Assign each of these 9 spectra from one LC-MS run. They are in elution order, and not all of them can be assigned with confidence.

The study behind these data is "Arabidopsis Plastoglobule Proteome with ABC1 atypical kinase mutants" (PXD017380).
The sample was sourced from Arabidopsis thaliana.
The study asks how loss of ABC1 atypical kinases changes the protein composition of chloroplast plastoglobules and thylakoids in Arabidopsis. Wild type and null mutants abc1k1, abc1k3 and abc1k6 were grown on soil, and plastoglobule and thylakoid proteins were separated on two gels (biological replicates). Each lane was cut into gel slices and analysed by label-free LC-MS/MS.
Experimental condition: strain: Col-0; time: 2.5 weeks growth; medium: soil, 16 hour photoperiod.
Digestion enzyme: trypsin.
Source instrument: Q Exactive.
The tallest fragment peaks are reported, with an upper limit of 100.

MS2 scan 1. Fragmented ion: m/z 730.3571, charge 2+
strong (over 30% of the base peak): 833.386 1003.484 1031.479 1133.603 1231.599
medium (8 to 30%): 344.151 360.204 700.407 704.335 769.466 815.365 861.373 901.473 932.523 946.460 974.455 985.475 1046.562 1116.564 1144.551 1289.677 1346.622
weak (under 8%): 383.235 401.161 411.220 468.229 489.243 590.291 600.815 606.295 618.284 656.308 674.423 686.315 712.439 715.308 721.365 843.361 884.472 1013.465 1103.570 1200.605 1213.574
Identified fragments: [(1003.484, "y9"), (833.386, "y7"), (1231.599, "y11"), (704.335, "y6"), (946.460, "y8"), (344.151, "b3"), (1346.622, "y12"), (985.475, "y9-H2O"), (1116.564, "y10"), (815.365, "y7-H2O"), (360.204, "y3"), (489.243, "y4"), (1213.574, "y11-H2O"), (590.291, "y5"), (686.315, "y6-H2O")]
Peptide call: LDS[Formyl]IGLENTEANR, fairly confident, 85%

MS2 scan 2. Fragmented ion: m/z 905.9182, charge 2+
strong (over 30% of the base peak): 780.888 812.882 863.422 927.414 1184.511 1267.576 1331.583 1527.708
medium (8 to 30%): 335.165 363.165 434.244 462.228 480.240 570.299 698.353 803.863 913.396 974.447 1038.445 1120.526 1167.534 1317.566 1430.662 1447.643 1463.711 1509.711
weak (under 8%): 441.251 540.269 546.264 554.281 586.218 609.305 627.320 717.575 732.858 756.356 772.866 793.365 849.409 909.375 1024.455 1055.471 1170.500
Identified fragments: [(812.882, "y13(2+)"), (1331.583, "y10"), (1527.708, "y12"), (927.414, "y7"), (780.888, "y13-CH4SO(2+)"), (1267.576, "y10-CH4SO"), (1184.511, "y9"), (1463.711, "y12-CH4SO"), (1038.445, "y8-NH3"), (462.228, "b5-H2O"), (1430.662, "y11"), (1509.711, "y12-H2O"), (480.240, "b5"), (363.165, "b4-H2O"), (698.353, "PPVFEQ internal"), (1055.471, "y8"), (609.305, "b6-H2O"), (627.320, "b6"), (756.356, "b7"), (441.251, "PPVF internal"), (554.281, "y4")]
Peptide call: EGPPVFEQPEM[Oxidation]TYE[Methyl]K, tentative, 45%; alternatively EGPPVFEQPE[Methyl]M[Oxidation]TYEK, tentative, 40%

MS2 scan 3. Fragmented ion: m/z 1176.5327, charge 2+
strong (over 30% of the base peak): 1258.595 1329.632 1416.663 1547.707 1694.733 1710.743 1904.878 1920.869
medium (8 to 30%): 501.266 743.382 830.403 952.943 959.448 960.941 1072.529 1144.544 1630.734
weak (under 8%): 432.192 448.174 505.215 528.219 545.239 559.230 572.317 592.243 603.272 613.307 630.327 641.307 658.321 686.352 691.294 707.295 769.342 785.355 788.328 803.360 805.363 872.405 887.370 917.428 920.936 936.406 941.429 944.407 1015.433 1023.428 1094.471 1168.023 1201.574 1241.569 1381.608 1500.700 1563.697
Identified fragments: [(1416.663, "y15"), (1258.595, "y13"), (1547.707, "y16"), (1694.733, "y17"), (1329.632, "y14"), (1904.878, "y19"), (830.403, "y9"), (959.448, "y10"), (1630.734, "y17-CH4SO"), (1072.529, "y11"), (952.943, "y19(2+)"), (501.266, "y5"), (805.363, "b7"), (1201.574, "y12"), (528.219, "b5-NH3"), (658.321, "b6"), (1241.569, "y13-NH3"), (545.239, "b5"), (936.406, "b8"), (1168.023, "prec-NH3(2+)"), (686.352, "y7"), (872.405, "b8-CH4SO"), (941.429, "y10-H2O"), (1094.471, "b10"), (788.328, "b7-NH3"), (1023.428, "b9"), (630.327, "a6")]
Peptide call: M[Dioxidation]GINPIM[Oxidation]MSAGELESGNAGEPAK, tentative, 60%

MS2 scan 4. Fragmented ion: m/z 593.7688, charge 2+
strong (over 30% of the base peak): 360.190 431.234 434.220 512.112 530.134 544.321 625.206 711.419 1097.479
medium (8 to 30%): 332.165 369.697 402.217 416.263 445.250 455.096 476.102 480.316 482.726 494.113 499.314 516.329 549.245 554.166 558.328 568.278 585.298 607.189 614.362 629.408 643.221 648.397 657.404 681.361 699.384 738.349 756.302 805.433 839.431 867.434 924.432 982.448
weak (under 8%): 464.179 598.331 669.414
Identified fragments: [(530.134, "y5"), (360.190, "b3"), (431.234, "b4"), (544.321, "b5"), (1097.479, "b10"), (625.206, "y6-H2O"), (867.434, "b8"), (643.221, "y6"), (455.096, "y4-H2O"), (982.448, "b9"), (629.408, "a6"), (839.431, "a8"), (657.404, "b6"), (756.302, "y7")]
Peptide call: M[Oxidation]LVALLGEDDA and an aluminium ion in place of three protons (+23.958 Da), position not fixed by the fragments, fairly confident, 90%

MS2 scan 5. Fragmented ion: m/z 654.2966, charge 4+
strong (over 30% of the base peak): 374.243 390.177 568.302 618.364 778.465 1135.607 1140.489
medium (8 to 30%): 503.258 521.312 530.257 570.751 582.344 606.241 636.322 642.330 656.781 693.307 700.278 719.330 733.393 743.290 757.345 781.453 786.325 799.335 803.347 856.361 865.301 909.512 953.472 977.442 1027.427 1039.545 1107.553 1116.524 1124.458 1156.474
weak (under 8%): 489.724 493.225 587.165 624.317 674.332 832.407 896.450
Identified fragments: [(618.364, "y6"), (374.243, "y4"), (953.472, "y9"), (743.290, "b6"), (733.393, "y7"), (521.312, "y5"), (1116.524, "y10"), (1156.474, "b10"), (856.361, "b7"), (1027.427, "b9"), (896.450, "y8")]
Peptide call: SEIPEYLNGEVAGDYGYDPFGLGK, carrying an aluminium ion in place of three protons (+23.958 Da) at an undetermined site, tentative, 40%

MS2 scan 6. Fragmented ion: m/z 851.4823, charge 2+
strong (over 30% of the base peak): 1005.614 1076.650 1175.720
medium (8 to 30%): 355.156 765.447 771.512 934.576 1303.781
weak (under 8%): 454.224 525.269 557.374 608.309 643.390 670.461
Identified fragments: [(1076.650, "y9"), (1175.720, "y10"), (1005.614, "y8"), (1303.781, "y11"), (934.576, "y7"), (765.447, "y13(2+)"), (771.512, "y6"), (525.269, "PEQVA internal"), (643.390, "y11-H2O(2+)"), (670.461, "y5"), (557.374, "y4"), (608.309, "b6-H2O")]
Peptide call: ATPEQVAAYTLK[Formyl]LLR, leaning, 80%; alternatively ATPEQVAAYT[Formyl]LKLLR, doubtful, 10%

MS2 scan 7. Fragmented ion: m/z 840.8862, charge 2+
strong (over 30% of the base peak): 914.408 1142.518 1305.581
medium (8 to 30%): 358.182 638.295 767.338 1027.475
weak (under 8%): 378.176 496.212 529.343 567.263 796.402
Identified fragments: [(1305.581, "y11"), (1142.518, "y10"), (914.408, "y8"), (767.338, "y7"), (638.295, "y6"), (567.263, "y5")]
Peptide call: EFVYDLFEAATGM[Dioxidation]R, fairly confident, 85%

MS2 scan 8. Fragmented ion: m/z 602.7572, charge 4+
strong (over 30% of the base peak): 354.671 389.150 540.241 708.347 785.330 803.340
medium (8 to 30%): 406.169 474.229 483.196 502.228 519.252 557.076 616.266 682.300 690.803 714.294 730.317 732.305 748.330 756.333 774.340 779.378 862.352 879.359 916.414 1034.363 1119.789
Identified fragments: [(803.340, "y7"), (785.330, "y7-H2O"), (389.150, "b3-NH3"), (540.241, "y9(2+)"), (714.294, "y6-H2O"), (616.266, "b5-H2O"), (406.169, "b3"), (748.330, "b6"), (732.305, "y6"), (730.317, "b6-H2O"), (502.228, "b4-NH3"), (916.414, "y8"), (862.352, "b7-NH3"), (690.803, "y12-H2O(2+)"), (519.252, "b4"), (879.359, "b7")]
Peptide call: QYNLDNMMDGFYIAPAFMDK and an aluminium ion in place of three protons (+23.958 Da), position not fixed by the fragments, tentative, 40%

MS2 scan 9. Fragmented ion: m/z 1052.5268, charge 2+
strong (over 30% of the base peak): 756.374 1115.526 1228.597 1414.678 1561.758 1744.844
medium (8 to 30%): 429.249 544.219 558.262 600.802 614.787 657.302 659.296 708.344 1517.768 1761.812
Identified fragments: [(756.374, "b7"), (1414.678, "b13"), (1115.526, "b10"), (1228.597, "b11"), (1561.758, "b14"), (657.302, "b6"), (558.262, "b10(2+)"), (544.219, "b5")]
Peptide call: FSDGHIVPDFIADFISIPN, fairly confident, 90%
Peptide ends: one end was not made by the enzyme